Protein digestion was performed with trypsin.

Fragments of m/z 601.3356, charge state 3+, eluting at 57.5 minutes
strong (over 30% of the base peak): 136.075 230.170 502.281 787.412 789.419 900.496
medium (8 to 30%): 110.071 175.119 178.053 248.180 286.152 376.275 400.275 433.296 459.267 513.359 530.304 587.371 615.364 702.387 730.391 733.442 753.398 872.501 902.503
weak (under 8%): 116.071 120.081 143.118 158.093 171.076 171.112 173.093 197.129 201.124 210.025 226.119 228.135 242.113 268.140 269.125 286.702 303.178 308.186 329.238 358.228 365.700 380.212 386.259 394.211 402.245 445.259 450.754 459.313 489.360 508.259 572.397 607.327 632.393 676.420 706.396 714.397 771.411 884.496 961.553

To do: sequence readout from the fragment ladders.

Precursor record: m/z 601.3356 | charge 3+ | neutral mass 1800.985 Da.

y ladder as read from the C-terminus, with water plus a proton (19.018) as the base:
y1 175.119: +156.101 = R
y2 303.178: +128.059 = Q
y3 402.245: +99.067 = V
y4 459.267: +57.022 = G
y5 530.304: +71.037 = A
y7 702.387: +172.083 = tentatively A + T, order unknown
y8 789.419: +87.032 = S
y9 902.503: +113.084 = L/I
Remainder from the last y ion to MH+: 899.49 = a gap, not read here

b series, read from the N-terminus, starting from a proton (1.007):
b? 358.228: +357.221 = tentatively Q, or A + G, after taking off the terminal +229.16, order unknown
b? 445.259: +87.031 = S
b? 502.281: +57.022 = G
b? 615.364: +113.083 = L/I
b? 730.391: +115.027 = D
b? 787.412: +57.021 = G
b? 900.496: +113.084 = L/I

From these steps alone: {357.221}SGLDGLLS{172.083}AGVQR. Read L as L or I.

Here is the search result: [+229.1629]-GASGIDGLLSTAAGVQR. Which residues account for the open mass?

357.221 Da is [+229.1629]-GA, whose residues add up to 357.222.
172.083 Da is TA, whose residues add up to 172.085.
The whole peptide comes to 1800.990 Da, against 1800.985 measured.

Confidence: 0.98
Matched peaks:
  175.12 y1
  303.18 y2
  402.25 y3
  459.27 y4
  530.30 y5
  702.39 y7
  789.42 y8
  902.50 y9
  358.23 b2
  445.26 b3
  502.28 b4
  615.36 b5
  730.39 b6
  787.41 b7
  900.50 b8
  158.09 y1-NH3
  286.15 y2-NH3
  771.41 y8-H2O
  884.50 y9-H2O
  587.37 a5
  872.50 a8
  143.12 int(GI-CO)
  171.11 int(GI)
  173.09 int(TA)
  201.12 int(LS)
  228.14 int(VQ)
  230.17 intact tag